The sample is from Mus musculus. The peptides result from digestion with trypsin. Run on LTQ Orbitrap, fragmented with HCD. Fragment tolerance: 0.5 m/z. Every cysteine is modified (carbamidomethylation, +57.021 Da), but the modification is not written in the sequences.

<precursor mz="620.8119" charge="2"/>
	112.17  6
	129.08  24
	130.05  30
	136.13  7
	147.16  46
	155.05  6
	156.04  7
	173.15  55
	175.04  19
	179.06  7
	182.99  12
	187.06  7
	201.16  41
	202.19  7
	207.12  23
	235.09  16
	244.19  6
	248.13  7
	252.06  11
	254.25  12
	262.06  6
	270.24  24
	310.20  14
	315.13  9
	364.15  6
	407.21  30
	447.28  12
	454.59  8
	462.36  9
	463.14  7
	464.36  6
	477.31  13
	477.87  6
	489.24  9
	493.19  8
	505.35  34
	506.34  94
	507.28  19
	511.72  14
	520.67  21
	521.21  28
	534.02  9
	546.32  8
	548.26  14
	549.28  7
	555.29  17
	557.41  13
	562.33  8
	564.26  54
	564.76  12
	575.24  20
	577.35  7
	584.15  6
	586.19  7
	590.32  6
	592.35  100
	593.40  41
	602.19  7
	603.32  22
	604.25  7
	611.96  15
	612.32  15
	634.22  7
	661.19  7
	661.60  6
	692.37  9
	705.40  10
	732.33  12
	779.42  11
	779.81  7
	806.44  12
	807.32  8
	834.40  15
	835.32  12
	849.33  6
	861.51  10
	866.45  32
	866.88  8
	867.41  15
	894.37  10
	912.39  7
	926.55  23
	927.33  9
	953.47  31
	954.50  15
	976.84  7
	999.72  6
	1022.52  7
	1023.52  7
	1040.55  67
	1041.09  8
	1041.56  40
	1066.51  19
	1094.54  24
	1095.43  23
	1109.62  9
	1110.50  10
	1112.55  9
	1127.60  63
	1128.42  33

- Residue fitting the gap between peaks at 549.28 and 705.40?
  The peaks are 156.12 apart, matching arginine (R) with residue mass 156.10.

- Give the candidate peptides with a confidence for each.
  LSSSSSREPYK, probability 99%

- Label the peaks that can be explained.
    147.16 y1
  310.20 y2
  407.21 y3
  692.37 y5
  779.42 y6
  866.45 y7
  953.47 y8
  477.31 y8^2+
  1040.55 y9
  1127.60 y10
  564.26 y10^2+
  201.16 b2
  462.36 b5
  549.28 b6
  705.40 b7
  834.40 b8
  1094.54 b10
  129.08 y1-H2O
  1022.52 y9-H2O
  1023.52 y9-NH3
  1110.50 y10-NH3
  270.24 b3-H2O
  173.15 a2
  806.44 a8
  1066.51 a10
  611.96 p-H2O^2+
  136.13 imm(Y)
  954.50 y8 isotope
  1128.42 y10 isotope

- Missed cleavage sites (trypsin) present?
  1 missed: after R7.

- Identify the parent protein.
  YTH domain-containing protein 1 (Ythdc1, E9Q5K9), residues 117 to 127.

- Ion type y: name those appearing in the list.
  y1, y2, y3, y5, y6, y7, y8, y9 and y10.

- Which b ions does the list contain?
  b2, b5, b6, b7, b8 and b10.